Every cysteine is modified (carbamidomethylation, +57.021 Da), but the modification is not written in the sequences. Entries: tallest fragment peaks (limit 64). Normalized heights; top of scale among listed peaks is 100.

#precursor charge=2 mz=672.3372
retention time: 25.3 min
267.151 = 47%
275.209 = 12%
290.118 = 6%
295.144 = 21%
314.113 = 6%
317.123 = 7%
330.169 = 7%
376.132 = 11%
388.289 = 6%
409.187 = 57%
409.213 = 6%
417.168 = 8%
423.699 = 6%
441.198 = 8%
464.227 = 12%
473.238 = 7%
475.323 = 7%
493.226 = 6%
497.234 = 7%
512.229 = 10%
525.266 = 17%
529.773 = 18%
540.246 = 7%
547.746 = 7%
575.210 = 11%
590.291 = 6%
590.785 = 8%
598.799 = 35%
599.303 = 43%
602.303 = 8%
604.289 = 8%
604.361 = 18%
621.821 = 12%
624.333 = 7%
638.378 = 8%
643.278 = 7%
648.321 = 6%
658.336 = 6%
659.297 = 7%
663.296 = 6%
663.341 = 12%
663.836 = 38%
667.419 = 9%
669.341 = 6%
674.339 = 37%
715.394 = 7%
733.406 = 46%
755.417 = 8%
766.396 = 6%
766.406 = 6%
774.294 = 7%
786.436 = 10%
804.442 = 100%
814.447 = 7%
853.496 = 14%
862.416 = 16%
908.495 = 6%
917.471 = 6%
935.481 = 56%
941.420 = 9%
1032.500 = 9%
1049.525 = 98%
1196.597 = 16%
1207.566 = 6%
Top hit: FFNMAEESIKK - 0.99
Elemental formula: C61H94N14O18S
Calculated mass: 1342.6591 Da
Precursor mass error: +0.5 ppm
Bonds covered: 9 of 10
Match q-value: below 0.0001
Order not fixed by the main ion series: none
Fragment matches: [(275.209, "y2"), (388.289, "y3"), (475.323, "y4"), (604.361, "y5"), (733.406, "y6"), (804.442, "y7"), (935.481, "y8"), (1049.525, "y9"), (525.266, "y9(2+)"), (1196.597, "y10"), (598.799, "y10(2+)"), (295.144, "b2"), (409.187, "b3"), (715.394, "y6-18"), (786.436, "y7-18"), (917.471, "y8-18"), (1032.500, "y9-17"), (590.291, "y10-17(2+)"), (267.151, "a2"), (599.303, "y10(2+) M+1")]

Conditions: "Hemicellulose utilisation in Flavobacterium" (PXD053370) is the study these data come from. Material from Flavobacterium sp. F52 was analysed. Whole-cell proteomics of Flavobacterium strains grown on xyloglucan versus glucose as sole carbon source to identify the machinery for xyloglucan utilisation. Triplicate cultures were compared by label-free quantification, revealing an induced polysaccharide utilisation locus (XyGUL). Sample conditions: strain: DSM2064 (UW101); material: whole cells; medium: minimal A medium with xyloglucan. Peptides were produced with trypsin as the protease. Instrument for these spectra: Orbitrap Fusion.